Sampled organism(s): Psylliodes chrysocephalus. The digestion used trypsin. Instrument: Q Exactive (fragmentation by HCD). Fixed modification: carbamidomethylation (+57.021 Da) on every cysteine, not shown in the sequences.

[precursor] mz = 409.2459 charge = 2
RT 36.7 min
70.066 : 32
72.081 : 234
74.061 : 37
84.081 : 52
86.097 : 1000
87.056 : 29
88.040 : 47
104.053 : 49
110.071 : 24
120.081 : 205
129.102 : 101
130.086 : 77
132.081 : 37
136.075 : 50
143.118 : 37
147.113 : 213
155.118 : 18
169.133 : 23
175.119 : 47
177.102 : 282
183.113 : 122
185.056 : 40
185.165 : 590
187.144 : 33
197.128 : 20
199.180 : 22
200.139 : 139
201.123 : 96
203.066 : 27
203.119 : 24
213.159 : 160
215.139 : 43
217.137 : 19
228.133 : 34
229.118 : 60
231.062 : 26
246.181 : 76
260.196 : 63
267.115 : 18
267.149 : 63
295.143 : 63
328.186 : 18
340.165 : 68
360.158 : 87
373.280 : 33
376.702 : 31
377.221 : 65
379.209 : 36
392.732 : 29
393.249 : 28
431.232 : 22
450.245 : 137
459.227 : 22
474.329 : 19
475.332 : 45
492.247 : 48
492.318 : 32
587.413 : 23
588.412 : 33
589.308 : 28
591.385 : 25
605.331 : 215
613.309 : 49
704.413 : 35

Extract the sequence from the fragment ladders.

Since the precursor at m/z 409.2459 has charge 2+, its neutral mass is 816.477 Da.

The y series goes from the C-terminus, and its starting value is water plus a proton (19.018):
y1 147.113: +128.095 = K
y2 246.181: +99.068 = V
y3 377.221: +131.040 = M
y4 492.247: +115.026 = D
y5 605.331: +113.084 = L/I
Last y ion to MH+: 212.15 = a gap that fits L/I + V (order open)

Partial sequence: [gap 212.15]LDMVK. L stands for leucine or isoleucine, which have the same mass.

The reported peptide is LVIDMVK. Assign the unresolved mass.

- LV: calculated 212.152, observed 212.15
Total: 816.478 Da calculated, 816.477 Da from the precursor.

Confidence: firm
Peak annotations: 72.081 -> imm V | 84.081 -> imm K-NH3 | 86.097 -> imm L/I | 88.040 -> imm D | 104.053 -> imm M | 129.102 -> y1-H2O | 130.086 -> y1-NH3 | 147.113 -> y1 | 185.165 -> a2 | 201.123 -> int ID-CO | 213.159 -> b2 | 229.118 -> int ID | 246.181 -> y2 | 328.186 -> int VID | 360.158 -> int IDM | 377.221 -> y3 | 459.227 -> int VIDM | 492.247 -> y4 | 605.331 -> y5